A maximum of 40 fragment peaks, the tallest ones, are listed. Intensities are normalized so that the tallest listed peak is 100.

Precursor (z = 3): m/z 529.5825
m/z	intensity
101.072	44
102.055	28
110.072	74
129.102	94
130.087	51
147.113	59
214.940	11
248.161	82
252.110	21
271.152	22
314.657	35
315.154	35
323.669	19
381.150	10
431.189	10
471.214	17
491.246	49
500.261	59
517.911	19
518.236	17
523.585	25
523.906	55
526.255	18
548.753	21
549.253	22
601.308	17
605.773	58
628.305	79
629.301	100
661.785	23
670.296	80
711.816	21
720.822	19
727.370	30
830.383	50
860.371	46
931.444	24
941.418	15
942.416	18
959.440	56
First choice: NRTQEQCVHNETK
Chance of being right: 0.99
Monoisotopic mass: 1585.7267 Da | Precursor mass error: -0.6 ppm | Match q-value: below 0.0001 | Measured neutral mass: 1585.726 Da
Matched peaks: b5 at 629.301, y1-18 at 129.102, y2 at 248.161, b11^2 at 670.296, y5 at 628.305, H immonium at 110.072, b4 at 500.261, y1 at 147.113, b10^2 at 605.773, b8 at 959.440, prec-17^3 at 523.906, y1-17 at 130.087, y7 at 830.383, y4 at 491.246, b7 at 860.371, Q immonium at 101.072, y5^2 at 314.657, b5^2 at 315.154, y6 at 727.370, E immonium at 102.055, prec-18^3 at 523.585, a8 at 931.444, b11-17^2 at 661.785, b9^2 M+1 at 549.253, b2 at 271.152, int HN at 252.110, b9^2 at 548.753, b12-18^2 at 711.816, b12^2 at 720.822, b8-17 at 942.416, b8-18^2 at 471.214, a5 at 601.308, b8-18 at 941.418, int HNE at 381.150

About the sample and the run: Source species: Mus musculus. Experimental condition: strain: C57BL/10J; extract: SDS lysate, MED FASP LysC and trypsin digest. The enzyme used for digestion was trypsin. Recorded with HCD fragmentation (instrument: Q Exactive HF).